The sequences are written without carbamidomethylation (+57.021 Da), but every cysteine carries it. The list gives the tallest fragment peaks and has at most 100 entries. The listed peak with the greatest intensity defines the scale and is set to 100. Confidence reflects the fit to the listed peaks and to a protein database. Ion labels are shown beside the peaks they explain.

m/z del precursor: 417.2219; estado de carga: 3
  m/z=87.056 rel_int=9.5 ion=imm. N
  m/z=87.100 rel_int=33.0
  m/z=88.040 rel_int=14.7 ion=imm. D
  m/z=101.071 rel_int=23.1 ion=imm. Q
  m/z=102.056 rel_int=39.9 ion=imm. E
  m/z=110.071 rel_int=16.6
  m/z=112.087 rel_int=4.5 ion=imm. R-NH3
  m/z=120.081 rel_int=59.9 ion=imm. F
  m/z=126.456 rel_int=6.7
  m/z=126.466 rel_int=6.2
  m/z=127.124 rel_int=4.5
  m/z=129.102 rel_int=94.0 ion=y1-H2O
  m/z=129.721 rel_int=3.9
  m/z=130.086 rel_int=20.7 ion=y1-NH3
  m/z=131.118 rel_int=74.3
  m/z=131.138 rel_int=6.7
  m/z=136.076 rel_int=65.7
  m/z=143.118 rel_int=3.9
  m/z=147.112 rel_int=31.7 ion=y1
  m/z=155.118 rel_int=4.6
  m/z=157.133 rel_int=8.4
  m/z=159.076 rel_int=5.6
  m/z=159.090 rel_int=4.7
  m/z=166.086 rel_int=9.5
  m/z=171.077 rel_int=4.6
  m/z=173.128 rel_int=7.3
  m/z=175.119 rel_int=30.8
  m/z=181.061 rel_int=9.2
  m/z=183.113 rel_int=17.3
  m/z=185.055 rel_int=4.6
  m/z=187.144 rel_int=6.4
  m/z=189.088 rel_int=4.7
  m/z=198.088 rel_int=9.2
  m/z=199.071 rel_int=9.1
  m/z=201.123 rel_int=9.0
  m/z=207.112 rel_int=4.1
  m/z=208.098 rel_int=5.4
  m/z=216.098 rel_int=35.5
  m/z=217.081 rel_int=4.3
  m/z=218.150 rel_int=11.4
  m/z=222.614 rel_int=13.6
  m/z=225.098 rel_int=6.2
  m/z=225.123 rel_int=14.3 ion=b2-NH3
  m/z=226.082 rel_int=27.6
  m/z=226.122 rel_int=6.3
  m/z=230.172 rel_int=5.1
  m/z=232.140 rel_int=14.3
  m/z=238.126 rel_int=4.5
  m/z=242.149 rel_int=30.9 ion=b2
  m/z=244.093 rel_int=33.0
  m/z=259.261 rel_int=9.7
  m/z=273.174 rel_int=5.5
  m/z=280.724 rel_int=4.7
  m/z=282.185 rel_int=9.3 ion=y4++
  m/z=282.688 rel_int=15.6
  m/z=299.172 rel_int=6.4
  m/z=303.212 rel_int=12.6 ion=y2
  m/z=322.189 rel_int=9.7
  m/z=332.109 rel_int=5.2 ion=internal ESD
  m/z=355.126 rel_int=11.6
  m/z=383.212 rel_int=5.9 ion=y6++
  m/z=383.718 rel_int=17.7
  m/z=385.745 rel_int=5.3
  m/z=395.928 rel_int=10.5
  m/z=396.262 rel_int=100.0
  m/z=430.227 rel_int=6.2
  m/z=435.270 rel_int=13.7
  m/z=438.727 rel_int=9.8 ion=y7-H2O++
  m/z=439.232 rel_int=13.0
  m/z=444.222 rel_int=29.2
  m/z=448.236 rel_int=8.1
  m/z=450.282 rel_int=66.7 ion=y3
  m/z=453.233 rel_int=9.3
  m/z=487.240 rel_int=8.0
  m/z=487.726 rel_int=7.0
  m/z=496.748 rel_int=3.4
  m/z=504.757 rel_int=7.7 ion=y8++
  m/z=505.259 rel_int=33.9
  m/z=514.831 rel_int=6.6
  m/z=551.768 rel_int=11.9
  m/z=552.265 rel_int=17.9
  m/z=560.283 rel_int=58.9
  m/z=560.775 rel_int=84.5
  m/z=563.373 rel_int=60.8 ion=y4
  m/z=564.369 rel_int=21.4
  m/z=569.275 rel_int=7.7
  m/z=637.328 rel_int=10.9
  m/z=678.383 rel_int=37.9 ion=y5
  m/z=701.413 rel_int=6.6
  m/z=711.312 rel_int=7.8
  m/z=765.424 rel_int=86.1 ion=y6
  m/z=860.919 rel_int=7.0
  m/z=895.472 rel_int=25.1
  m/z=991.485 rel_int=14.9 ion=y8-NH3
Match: LQNESDLFRK - 99%
Error: -1.9 ppm
Source protein: Dynein heavy chain, cytoplasmic (SMACR_00761, A0A8S9A2I0)
Location: 707-716
Species: Sordaria macrospora
Neutral mass: 1248.644 Da

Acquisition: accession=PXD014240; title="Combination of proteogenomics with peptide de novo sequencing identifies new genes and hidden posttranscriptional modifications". Organism: Sordaria macrospora. Sample details: strain: R19027 (wild type); genotype: wild type; genome: PRJNA391581; material: mycelium; time: 7 days; medium: BMM liquid medium; method: trypsin digestion, pH 8. Digestion protease: trypsin.